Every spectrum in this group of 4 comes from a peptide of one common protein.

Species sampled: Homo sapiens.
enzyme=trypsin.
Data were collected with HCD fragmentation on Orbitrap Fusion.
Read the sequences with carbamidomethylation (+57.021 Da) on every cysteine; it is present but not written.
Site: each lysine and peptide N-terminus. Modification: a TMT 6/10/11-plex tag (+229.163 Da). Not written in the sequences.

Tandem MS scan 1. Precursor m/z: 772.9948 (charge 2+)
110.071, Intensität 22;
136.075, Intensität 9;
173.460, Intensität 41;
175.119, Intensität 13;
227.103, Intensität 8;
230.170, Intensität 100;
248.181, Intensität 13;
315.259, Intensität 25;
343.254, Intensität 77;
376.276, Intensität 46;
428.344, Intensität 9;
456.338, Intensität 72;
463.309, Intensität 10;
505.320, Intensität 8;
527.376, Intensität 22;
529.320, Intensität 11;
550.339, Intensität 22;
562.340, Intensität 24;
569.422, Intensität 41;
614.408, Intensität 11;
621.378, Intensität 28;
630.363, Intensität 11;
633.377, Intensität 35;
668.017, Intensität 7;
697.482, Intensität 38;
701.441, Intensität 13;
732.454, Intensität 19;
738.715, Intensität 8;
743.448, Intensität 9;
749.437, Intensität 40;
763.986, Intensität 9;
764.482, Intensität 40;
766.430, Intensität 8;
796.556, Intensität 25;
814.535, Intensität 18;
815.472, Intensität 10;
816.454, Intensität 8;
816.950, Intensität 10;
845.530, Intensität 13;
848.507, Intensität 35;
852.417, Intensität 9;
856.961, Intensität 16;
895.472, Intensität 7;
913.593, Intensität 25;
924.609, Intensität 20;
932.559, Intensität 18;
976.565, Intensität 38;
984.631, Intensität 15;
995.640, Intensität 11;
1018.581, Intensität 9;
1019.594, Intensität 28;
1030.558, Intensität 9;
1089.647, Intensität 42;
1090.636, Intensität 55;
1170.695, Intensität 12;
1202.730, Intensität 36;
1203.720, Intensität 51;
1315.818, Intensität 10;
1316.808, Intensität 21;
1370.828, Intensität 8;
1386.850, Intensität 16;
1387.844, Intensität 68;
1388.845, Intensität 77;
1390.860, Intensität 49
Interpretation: LLLQVQASSK (near certain)
Ions assigned: 230.170 is intact tag | 315.259 is a1 | 343.254 is b1 | 376.276 is y1 | 428.344 is a2 | 456.338 is b2 | 463.309 is y2 | 550.339 is y3 | 569.422 is b3 | 621.378 is y4 | 697.482 is b4 | 749.437 is y5 | 763.986 is prec-H2O++ | 764.482 is prec-NH3++ | 796.556 is b5 | 848.507 is y6 | 924.609 is b6 | 976.565 is y7 | 995.640 is b7 | 1089.647 is y8 | 1202.730 is y9

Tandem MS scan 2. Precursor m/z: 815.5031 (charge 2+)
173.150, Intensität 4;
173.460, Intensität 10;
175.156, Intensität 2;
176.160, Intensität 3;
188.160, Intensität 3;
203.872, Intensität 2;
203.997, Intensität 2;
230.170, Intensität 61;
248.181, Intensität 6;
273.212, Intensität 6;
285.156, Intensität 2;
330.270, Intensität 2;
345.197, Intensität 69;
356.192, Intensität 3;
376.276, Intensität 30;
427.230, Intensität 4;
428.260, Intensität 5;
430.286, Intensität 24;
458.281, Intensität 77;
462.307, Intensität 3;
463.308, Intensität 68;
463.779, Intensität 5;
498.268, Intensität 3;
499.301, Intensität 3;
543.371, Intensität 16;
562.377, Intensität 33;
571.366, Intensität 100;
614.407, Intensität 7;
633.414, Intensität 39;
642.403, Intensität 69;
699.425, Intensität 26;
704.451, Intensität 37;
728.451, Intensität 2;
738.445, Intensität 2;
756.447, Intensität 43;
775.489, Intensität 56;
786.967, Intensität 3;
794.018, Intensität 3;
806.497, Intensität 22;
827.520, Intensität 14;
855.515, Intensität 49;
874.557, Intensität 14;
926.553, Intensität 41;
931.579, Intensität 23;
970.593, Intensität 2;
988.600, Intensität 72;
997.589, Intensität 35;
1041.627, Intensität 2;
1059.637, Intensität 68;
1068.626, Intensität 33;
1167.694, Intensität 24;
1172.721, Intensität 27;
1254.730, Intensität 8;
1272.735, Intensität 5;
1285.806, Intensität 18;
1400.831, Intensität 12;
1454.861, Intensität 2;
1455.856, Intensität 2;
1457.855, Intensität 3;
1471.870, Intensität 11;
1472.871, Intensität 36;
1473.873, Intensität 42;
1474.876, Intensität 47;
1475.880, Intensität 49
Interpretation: DLLAGGVAAAVSK (near certain)
Ions assigned: 230.170 is intact tag | 285.156 is int(AGGV) | 345.197 is b1 | 376.276 is y1 | 430.286 is a2 | 458.281 is b2 | 463.308 is y2 | 543.371 is a3 | 562.377 is y3 | 571.366 is b3 | 614.407 is a4 | 633.414 is y4 | 642.403 is b4 | 699.425 is b5 | 704.451 is y5 | 728.451 is a6 | 756.447 is b6 | 775.489 is y6 | 806.497 is prec-H2O++ | 827.520 is a7 | 855.515 is b7 | 874.557 is y7 | 926.553 is b8 | 931.579 is y8 | 970.593 is y9-H2O | 988.600 is y9 | 997.589 is b9 | 1041.627 is y10-H2O | 1059.637 is y10 | 1068.626 is b10 | 1167.694 is b11 | 1172.721 is y11 | 1254.730 is b12 | 1285.806 is y12

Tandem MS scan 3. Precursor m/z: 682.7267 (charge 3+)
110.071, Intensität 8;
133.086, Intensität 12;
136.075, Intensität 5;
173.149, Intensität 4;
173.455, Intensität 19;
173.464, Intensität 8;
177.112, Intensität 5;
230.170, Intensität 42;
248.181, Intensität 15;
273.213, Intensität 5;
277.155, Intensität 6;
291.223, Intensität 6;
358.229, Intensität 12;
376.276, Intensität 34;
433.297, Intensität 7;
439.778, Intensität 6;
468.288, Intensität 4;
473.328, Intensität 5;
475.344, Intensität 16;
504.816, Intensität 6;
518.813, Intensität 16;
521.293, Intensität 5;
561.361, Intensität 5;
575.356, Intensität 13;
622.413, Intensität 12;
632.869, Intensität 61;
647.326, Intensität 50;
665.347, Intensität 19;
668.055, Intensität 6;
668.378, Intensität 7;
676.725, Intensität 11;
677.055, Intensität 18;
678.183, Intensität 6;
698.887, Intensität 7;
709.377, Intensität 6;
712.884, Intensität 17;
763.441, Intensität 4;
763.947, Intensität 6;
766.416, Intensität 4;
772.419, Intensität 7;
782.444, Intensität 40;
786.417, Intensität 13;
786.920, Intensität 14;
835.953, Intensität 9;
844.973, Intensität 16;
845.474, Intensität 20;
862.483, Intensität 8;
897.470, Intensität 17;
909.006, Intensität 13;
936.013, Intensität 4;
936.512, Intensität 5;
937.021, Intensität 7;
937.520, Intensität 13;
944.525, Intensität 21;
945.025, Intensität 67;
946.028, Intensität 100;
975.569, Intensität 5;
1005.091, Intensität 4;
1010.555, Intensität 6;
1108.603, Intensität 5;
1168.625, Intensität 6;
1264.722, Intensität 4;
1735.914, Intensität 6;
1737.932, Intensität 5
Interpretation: QYKGTLDCFVK (near certain)
Ions assigned: 136.075 is immonium Y | 230.170 is intact tag | 358.229 is b1 | 376.276 is y1 | 439.778 is b3++ | 468.288 is b4++ | 475.344 is y2 | 518.813 is b5++ | 521.293 is b2 | 575.356 is b6++ | 622.413 is y3 | 632.869 is b7++ | 676.725 is prec-H2O+++ | 677.055 is prec-NH3+++ | 712.884 is b8++ | 763.441 is y9++ | 763.947 is y9++ isotope | 782.444 is y4 | 786.417 is b9++ | 786.920 is b9++ isotope | 835.953 is b10++ | 844.973 is y10++ | 845.474 is y10++ isotope | 897.470 is y5 | 1010.555 is y6 | 1168.625 is y8 | 1264.722 is b7

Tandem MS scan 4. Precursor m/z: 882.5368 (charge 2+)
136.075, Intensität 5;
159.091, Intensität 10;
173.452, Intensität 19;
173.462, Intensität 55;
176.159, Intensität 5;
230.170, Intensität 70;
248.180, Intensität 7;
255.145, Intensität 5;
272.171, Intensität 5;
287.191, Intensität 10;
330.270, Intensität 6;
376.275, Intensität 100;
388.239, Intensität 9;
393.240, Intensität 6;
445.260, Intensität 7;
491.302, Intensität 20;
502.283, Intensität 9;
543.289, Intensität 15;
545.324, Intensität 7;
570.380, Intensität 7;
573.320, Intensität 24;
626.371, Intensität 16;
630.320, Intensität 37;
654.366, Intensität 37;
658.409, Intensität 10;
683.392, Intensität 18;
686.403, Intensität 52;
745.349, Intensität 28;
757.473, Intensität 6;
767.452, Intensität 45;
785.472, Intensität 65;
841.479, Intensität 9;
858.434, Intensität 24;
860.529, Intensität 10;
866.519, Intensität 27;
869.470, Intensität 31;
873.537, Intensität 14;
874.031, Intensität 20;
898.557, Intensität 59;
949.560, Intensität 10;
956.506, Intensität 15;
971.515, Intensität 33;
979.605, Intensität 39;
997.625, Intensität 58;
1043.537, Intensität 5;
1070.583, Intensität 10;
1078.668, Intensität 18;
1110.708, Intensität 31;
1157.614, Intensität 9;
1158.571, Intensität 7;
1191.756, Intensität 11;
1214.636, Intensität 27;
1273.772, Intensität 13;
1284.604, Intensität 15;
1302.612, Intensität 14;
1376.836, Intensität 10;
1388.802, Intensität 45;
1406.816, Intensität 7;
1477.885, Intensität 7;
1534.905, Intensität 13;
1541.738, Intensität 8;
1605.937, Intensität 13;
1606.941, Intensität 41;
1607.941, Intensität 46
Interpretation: GTGGALVLVLYDK (near certain)
Ions assigned: 136.075 is immonium Y | 230.170 is intact tag | 287.191 is b1 | 376.275 is y1 | 388.239 is b2 | 445.260 is b3 | 491.302 is y2 | 502.283 is b4 | 545.324 is a5 | 573.320 is b5 | 654.366 is y3 | 658.409 is a6 | 686.403 is b6 | 757.473 is a7 | 767.452 is y4 | 785.472 is b7 | 866.519 is y5 | 873.537 is prec-H2O++ | 874.031 is prec-NH3++ | 898.557 is b8 | 979.605 is y6 | 997.625 is b9 | 1078.668 is y7 | 1110.708 is b10 | 1191.756 is y8 | 1273.772 is b11 | 1376.836 is y11 | 1388.802 is b12 | 1477.885 is y12

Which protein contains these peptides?
ADP/ATP translocase 4 (SLC25A31, Q9H0C2).

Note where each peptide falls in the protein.
DLLAGGVAAAVSK (23-35), LLLQVQASSK (46-55), QYKGTLDCFVK (260-270), GTGGALVLVLYDK (291-303).

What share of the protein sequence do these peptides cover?
47/315 residues (15%).